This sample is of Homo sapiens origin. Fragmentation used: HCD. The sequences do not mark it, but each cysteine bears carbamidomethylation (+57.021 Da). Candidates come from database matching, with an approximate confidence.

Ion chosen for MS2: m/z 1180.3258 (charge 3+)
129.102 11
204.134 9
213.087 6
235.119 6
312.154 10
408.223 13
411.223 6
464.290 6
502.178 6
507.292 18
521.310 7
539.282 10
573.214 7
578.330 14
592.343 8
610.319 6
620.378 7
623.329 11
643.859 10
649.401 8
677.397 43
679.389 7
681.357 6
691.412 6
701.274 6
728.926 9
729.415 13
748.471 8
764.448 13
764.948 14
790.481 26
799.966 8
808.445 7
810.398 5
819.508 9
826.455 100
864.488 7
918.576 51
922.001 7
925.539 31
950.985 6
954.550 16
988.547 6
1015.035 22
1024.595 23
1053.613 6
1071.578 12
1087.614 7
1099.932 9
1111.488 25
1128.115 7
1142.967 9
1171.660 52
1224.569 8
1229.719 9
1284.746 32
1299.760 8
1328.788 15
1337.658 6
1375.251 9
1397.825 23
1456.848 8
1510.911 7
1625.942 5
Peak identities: 129.102: y_1-H2O+ | 204.134: y_2+ | 213.087: internal-PD | 235.119: internal-PH | 312.154: internal-VPD | 408.223: internal-PPNV | 411.223: internal-VPDV | 464.290: y_4+ | 507.292: internal-PPNVV | 539.282: internal-PDVVQ | 578.330: internal-PPNVVA | 592.343: y_5+ | 610.319: internal-PDVVQA | 623.329: internal-PHQFI | 649.401: b_6+ | 728.926: b_14++ | 748.471: b_7+ | 764.448: b_15++ | 764.948: b_15++ M+1 | 799.966: b_16++ | 819.508: b_8+ | 826.455: y_7+ | 864.488: b_17++ | 918.576: b_9+ | 922.001: b_18++ | 1015.035: b_20++ | 1024.595: y_9+ | 1071.578: b_21++ | 1099.932: y_31+++ | 1128.115: b_22++ | 1171.660: y_10+ | 1229.719: b_12+ | 1284.746: y_11+ | 1328.788: b_13+ | 1397.825: y_12+ | 1456.848: b_14+ | 1510.911: y_13+ | 1625.942: y_14+
Putative IDs:
1) KLPPNVVAVPDVVQAAEDADILIFVVPHQFIGK (99%)
Modifications: none | Calculated monoisotopic mass: 3537.9599 Da | Intensity explained: 67% | Backbone bonds with an ion: 22 of 32 | Protein match: Glycerol-3-phosphate dehydrogenase [NAD(+)], cytoplasmic (GPD1, P21695) | Taxon: Homo sapiens